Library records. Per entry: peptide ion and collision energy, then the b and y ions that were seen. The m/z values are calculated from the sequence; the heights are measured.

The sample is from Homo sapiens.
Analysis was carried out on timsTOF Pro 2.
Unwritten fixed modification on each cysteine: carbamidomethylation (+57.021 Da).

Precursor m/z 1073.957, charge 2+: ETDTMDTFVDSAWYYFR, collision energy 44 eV
447.172 45 b4
485.251 72 y3
578.213 53 b5
648.314 100 y4
794.287 51 b7
992.462 47 y7
1107.489 47 y8
1206.558 57 y9
1454.674 74 y11
1569.701 21 y12

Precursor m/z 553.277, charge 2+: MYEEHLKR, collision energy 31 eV
303.214 27 y2
416.298 14 y3
424.154 75 b3
553.357 100 y4
682.399 71 y5
690.255 10 b5
811.442 68 y6
974.505 10 y7

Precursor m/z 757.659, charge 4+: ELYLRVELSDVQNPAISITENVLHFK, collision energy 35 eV
243.134 37 b2
294.181 14 y2
431.240 87 y3
452.250 76 b7++
494.267 37 y8++
544.324 17 y4
643.393 40 y5
650.867 100 y11++
659.356 56 b11++
734.912 33 y13++
757.436 36 y6
886.478 14 y7
987.526 71 y8
1016.578 14 b8
1100.610 16 y9
1187.642 79 y10
1218.636 39 b10
1300.726 14 y11
1468.816 63 y13

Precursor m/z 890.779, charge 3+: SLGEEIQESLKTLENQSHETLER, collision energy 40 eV
387.187 66 b4
392.701 38 y6++
417.246 16 y3
516.230 69 b5
557.268 80 y9++
621.789 78 y10++
629.314 33 b6
647.336 36 y5
658.341 34 b12++
849.444 39 y14++
886.415 47 b8
892.961 38 y15++
943.971 94 b17++
957.482 62 y16++
999.485 33 y8
1021.511 69 y17++
1078.053 92 y18++
1113.528 34 y9
1214.626 33 b11
1235.606 70 y21++
1242.571 36 y10
1248.609 100 b22++

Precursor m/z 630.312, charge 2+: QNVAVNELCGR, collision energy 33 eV
243.109 66 b2
342.177 10 b3
392.171 35 y3
413.214 25 b4
505.255 55 y4
634.298 20 y5
748.341 100 y6
847.409 11 y7
918.446 50 y8
1017.515 9 y9
1131.557 9 y10

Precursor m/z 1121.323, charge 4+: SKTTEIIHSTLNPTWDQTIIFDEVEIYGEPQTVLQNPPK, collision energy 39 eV
341.218 83 y3
448.764 18 y8++
455.261 66 y4
561.319 100 y10++
583.320 32 y5
654.351 48 y12++
663.357 78 b12++
696.404 34 y6
762.407 35 b14++
792.425 15 y14++
856.946 91 y15++
896.520 31 y8
912.960 40 b16++
1084.055 18 b19++
1121.631 80 y10
1140.597 58 b20++
1211.663 15 b11
1214.131 20 b21++
1250.674 45 y11
1307.695 35 y12
1325.706 15 b12
1336.166 55 b23++
1387.200 15 y24++
1450.222 66 b25++
1470.759 15 y13
1480.240 38 y25++
1506.764 34 b26++
1583.843 55 y14
1588.295 40 b27++
1616.806 46 b28++
1681.327 15 b29++

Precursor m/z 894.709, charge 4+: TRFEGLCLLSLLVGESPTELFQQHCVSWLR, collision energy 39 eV
489.247 54 b8++
534.267 39 b4
545.789 59 b9++
561.314 37 y4
589.305 30 b10++
702.389 46 b12++
704.373 33 b6
820.413 25 y6
900.946 100 y14++
987.522 16 b18++
1085.531 48 y8
1087.028 16 y18++
1090.571 29 b9
1177.603 27 b10
1213.589 13 y9
1246.149 13 b22++
1290.688 28 b11
1360.658 14 y10
1403.771 75 b12
1458.723 14 b25++

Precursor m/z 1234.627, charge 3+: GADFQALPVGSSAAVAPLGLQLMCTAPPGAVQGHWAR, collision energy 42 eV
590.257 39 b6
703.341 39 b7
800.394 58 b8
899.462 37 b9
1130.578 39 y21++
1175.607 60 y11
1251.149 100 y24++
1402.210 56 y28++
1500.271 65 y30++
1656.361 37 y33++

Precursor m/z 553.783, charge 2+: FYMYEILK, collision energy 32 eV
260.197 27 y2
311.139 19 b2
373.281 48 y3
502.324 12 y4
665.387 22 y5
796.427 100 y6
959.491 35 y7

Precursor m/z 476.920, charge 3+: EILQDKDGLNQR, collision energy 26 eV
303.178 9 y2
415.728 19 y7++
417.220 34 y3
473.241 100 y8++
530.305 41 y4
537.270 54 y9++
587.326 28 y5
593.812 42 y10++
702.353 19 y6
830.448 21 y7
945.475 47 y8
1073.533 10 y9

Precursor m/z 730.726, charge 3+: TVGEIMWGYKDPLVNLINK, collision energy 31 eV
261.156 22 y2
374.240 11 y3
387.187 28 b4
455.790 33 y8++
577.351 41 y10++
640.803 44 b11++
658.882 75 y11++
687.393 10 y12++
700.435 39 y6
780.433 80 y13++
813.519 11 y7
845.953 55 y14++
902.495 31 y15++
910.572 28 y8
967.016 84 y16++
995.527 100 y17++
1025.599 10 y9
1045.061 68 y18++
1280.598 42 b11
1373.779 11 y12

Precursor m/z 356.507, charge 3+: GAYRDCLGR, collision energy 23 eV
232.140 20 y2
345.224 70 y3
388.695 38 y6++
470.227 100 y7++
505.255 39 y4
563.257 32 b5
620.282 55 y5
723.288 14 b6